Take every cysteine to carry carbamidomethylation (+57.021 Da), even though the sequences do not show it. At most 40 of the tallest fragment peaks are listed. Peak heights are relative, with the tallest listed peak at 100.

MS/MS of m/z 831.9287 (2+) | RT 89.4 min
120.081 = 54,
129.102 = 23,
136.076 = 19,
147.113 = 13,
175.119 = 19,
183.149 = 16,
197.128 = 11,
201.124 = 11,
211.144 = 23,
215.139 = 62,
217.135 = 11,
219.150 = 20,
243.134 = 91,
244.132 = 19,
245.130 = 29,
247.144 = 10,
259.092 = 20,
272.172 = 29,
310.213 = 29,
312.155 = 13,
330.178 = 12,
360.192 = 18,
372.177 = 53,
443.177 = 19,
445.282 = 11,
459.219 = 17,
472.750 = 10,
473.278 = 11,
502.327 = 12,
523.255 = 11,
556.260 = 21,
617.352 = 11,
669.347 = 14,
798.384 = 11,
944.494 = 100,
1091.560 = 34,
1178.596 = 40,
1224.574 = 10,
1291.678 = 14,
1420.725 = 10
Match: LEELSFPTEDLIEK (confidence 0.99)
Molecular formula: C75H119N15O27
Calculated monoisotopic mass: 1661.8400 Da
Error: +1.7 ppm
Matched intensity: 68%
Backbone bonds with an ion: 8 of 13
Order taken from the database: L1-E2, P7-E9, L11-E13
Ions assigned:
120.081 = 54 immonium F,
129.102 = 23 y1-18,
136.076 = 19 unknown,
147.113 = 13 y1,
175.119 = 19 unknown,
183.149 = 16 unknown,
197.128 = 11 unknown,
201.124 = 11 internal LS,
211.144 = 23 unknown,
215.139 = 62 a2,
217.135 = 11 internal FP-28,
219.150 = 20 unknown,
243.134 = 91 b2,
244.132 = 19 unknown,
245.130 = 29 internal FP,
247.144 = 10 unknown,
259.092 = 20 internal EE,
272.172 = 29 unknown,
310.213 = 29 unknown,
312.155 = 13 unknown,
330.178 = 12 unknown,
360.192 = 18 unknown,
372.177 = 53 b3,
443.177 = 19 internal PTED,
445.282 = 11 unknown,
459.219 = 17 unknown,
472.750 = 10 y8^2+,
473.278 = 11 unknown,
502.327 = 12 y4,
523.255 = 11 unknown,
556.260 = 21 internal PTEDL,
617.352 = 11 y5,
669.347 = 14 internal PTEDLI,
798.384 = 11 unknown,
944.494 = 100 y8,
1091.560 = 34 y9,
1178.596 = 40 y10,
1224.574 = 10 unknown,
1291.678 = 14 y11,
1420.725 = 10 y12

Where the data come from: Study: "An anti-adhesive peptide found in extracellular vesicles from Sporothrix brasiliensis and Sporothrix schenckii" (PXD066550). Origin (species): Sporothrix sp. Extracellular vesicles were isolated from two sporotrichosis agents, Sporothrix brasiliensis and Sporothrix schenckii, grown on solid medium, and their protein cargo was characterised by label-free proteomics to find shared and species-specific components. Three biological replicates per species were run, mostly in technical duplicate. The sample was digested using trypsin. Instrument = Orbitrap Exploris 480; fragmentation = HCD.